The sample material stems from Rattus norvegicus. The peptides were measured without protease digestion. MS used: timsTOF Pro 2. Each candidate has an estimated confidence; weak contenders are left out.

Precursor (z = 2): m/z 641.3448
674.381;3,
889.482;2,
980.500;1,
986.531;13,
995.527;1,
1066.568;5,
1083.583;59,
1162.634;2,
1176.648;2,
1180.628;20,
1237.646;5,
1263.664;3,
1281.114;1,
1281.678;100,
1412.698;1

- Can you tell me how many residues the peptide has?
  Residues: 13.

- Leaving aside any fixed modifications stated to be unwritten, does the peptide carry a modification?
  No, none.

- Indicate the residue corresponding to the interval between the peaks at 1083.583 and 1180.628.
  The gap is 97.045, which matches proline (P), residue mass 97.053.

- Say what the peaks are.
  674.38 y7, 889.48 y9, 986.53 y10, 1083.58 y11, 1180.63 y12, 1176.65 b12, 1066.57 y11-17, 1162.63 y12-18, 1281.68 precursor

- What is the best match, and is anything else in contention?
  TPPPSQGKGRGLS, secure, 99%

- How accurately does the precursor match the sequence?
  The m/z calculates to 641.3491, so the error is -6.7 ppm.